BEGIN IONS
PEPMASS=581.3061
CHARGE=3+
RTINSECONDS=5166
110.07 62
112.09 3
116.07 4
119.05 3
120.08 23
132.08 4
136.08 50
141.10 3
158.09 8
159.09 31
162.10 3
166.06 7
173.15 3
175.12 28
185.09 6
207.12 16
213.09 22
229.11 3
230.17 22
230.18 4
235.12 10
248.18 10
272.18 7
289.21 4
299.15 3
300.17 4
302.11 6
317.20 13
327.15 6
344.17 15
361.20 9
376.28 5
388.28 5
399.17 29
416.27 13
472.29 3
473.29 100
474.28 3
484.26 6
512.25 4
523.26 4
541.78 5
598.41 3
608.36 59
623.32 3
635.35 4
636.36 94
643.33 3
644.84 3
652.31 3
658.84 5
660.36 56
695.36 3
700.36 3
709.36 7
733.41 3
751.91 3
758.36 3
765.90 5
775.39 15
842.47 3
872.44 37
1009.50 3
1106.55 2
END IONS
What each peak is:
110.07 → imm H
112.09 → imm R-NH3
136.08 → imm Y
158.09 → y1-NH3
159.09 → imm W
175.12 → y1
185.09 → int. PD-CO
207.12 → int. PH-CO
213.09 → int. PD
230.17 → tag ion
235.12 → int. PH
272.18 → int. WI-CO
289.21 → a1
300.17 → int. WI
302.11 → int. DW
317.20 → b1
344.17 → y2-NH3
361.20 → y2
388.28 → a2
399.17 → int. PDW
416.27 → b2
473.29 → b3
474.28 → y3
512.25 → int. PDWI
541.78 → b8++
608.36 → a4
636.36 → b4
643.33 → y4-NH3
660.36 → y4
733.41 → b5
758.36 → y5-NH3
775.39 → y5
872.44 → y6
1009.50 → y7
1106.55 → y8
Proposed peptide: [+229.1629]-SVGYPHPDWIWR (prob. 0.99)
Monoisotopic mass: 1740.8939 Da
Precursor mass error: +1.5 ppm
Share of listed intensity explained: 85%
Cleavages seen: 11 of 11
Source protein: Neuroplastin (NPTN, Q9Y639)
Position in protein: 261-272
Observed mass: 1740.896 Da

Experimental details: The sample was prepared from Homo sapiens. Proteins were subjected to digestion with trypsin. Acquisition: HCD on Q Exactive HF.